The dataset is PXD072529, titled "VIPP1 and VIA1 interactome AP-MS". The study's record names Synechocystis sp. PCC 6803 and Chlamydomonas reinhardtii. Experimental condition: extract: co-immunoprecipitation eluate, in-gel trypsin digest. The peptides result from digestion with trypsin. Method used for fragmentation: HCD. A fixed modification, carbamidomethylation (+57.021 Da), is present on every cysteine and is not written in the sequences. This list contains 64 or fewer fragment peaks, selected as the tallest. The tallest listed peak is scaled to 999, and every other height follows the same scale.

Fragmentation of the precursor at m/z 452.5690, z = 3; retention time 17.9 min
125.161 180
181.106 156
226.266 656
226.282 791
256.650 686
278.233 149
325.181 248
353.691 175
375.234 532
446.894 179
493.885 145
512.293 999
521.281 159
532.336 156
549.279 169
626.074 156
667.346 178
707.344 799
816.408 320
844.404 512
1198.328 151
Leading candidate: RYASATGHHVTR (confidence 0.90)
Elemental formula: C57H90N22O17; Theoretical neutral mass: 1354.6854 Da; Intensity explained: 64%; Cleavages seen: 5 of 11; Measured neutral mass: 1354.685 Da; Stretches of unproven order: R1-A5, V10-R12
Identified fragments:
- y4+, 512.29
- b7+, 707.34
- y4++, 256.65
- y3+, 375.23
- b8+, 844.40
- a8+, 816.41
- y5++, 325.18
- prec-NH3+++, 446.89
- y6++, 353.69
- b5+, 549.28
- a5+, 521.28